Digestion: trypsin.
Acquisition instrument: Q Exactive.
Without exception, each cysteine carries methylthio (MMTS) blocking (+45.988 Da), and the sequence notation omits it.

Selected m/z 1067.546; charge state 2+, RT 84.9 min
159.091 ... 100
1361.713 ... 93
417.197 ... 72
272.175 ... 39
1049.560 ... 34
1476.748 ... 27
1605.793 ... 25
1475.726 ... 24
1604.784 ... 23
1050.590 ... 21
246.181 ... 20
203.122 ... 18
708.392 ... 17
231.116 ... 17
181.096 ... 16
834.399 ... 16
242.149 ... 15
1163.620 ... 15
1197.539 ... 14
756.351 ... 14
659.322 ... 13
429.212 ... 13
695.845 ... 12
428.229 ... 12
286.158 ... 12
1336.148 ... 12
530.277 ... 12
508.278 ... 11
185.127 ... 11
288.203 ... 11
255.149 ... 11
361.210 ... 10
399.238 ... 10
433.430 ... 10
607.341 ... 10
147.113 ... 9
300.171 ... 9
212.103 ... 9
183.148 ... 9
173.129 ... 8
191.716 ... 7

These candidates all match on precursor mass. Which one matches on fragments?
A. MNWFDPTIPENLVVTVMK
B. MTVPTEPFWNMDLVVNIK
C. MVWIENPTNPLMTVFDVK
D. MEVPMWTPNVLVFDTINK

Which one? C, MVWIENPTNPLMTVFDVK.

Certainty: 99%
Assigned peaks:
147.11 y1
159.09 W immonium
203.12 a2
212.10 int NP
231.12 b2
246.18 y2
272.18 int WI-CO
300.17 int WI
361.21 y3
399.24 int VWI
417.20 b3
429.21 int WIE
508.28 y4
530.28 b4
607.34 y5
659.32 b5
708.39 y6
756.35 b6-NH3
1049.56 y9
1163.62 y10
1361.71 y12
1604.78 y14
1605.79 y14 13C